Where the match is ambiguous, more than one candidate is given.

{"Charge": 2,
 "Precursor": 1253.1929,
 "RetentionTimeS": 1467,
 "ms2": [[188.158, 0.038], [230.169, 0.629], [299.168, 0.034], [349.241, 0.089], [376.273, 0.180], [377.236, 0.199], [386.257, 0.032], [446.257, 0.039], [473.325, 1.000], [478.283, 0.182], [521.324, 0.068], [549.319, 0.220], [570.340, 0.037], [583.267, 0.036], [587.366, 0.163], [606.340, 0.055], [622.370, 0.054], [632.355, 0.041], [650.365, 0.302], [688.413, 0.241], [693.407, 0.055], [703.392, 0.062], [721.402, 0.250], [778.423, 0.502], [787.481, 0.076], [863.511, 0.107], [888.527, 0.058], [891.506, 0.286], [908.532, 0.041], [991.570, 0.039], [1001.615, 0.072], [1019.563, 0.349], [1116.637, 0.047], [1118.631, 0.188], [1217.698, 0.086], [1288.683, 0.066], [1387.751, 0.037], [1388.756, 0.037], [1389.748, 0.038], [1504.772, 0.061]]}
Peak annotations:
376.273 y1
473.325 y2
587.366 y3
688.413 y4
787.481 y5
888.527 y6
1001.615 y7
1116.637 y8
1288.683 y10
1387.751 y11
377.236 b1
478.283 b2
549.319 b3
650.365 b4
721.402 b5
778.423 b6
891.506 b7
1019.563 b8
1118.631 b9
1217.698 b10
1389.748 b12
1504.772 b13
570.340 y3-NH3
632.355 b4-H2O
703.392 b5-H2O
349.241 a1
521.324 a3
622.370 a4
693.407 a5
863.511 a7
991.570 a8
299.168 int(GIQ)
230.169 intact tag
1388.756 y11 M+1
Potential peptides:
#1 (+229.16)-FTATAGIQVVGDDLTVTNPK(+229.16): firm
Formula: C106[13C]8H187N25[15N]2O35 | Calculated monoisotopic mass: 2504.3892 Da | Backbone bonds with an ion: 18 of 19 | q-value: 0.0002 | Precursor neutral mass: 2504.371 Da

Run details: Peptides were generated by digestion with trypsin. Fragmentation type: HCD.